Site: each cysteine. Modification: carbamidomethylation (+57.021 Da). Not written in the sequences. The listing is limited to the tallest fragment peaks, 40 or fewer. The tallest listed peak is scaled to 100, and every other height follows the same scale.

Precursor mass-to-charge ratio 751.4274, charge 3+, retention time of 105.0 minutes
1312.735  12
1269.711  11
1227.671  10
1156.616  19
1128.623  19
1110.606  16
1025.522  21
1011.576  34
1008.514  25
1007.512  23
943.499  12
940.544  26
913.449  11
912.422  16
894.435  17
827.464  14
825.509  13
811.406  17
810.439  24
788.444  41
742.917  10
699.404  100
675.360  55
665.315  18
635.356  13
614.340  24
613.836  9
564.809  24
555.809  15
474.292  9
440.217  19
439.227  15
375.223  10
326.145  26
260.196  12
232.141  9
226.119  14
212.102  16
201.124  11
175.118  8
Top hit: VLKIEEISDTLALQPQVDLK [90%]
Modified residues: none; Precursor mass error: -3.2 ppm; Share of listed intensity explained: 47%; Bond coverage: 9 of 19; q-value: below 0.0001; Stretches of unproven order: V1-I7, S8-T10, P15-Q16, L19-K20
Labelled peaks: {"201.124": "internal IS", "226.119": "internal QP", "260.196": "y2", "375.223": "y3", "440.217": "internal PQVD", "474.292": "y4", "555.809": "b10-H2O++", "564.809": "b10++", "699.404": "y6", "810.439": "y7-NH3", "825.509": "b7", "827.464": "y7", "940.544": "y8", "1011.576": "y9", "1110.606": "b10-H2O", "1128.623": "b10", "1312.735": "b12"}

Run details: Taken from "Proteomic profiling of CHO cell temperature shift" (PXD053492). The sample was sourced from Cricetulus griseus. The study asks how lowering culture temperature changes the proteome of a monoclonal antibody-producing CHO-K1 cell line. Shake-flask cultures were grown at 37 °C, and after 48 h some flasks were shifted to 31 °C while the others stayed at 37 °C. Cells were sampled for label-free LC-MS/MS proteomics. Recorded for this sample: strain: CHO-K1 (monoclonal antibody producing); material: cells; medium: SFM-II; treatment: 37 °C (no shift). The proteins were cleaved with trypsin. Measured on Orbitrap Eclipse (HCD).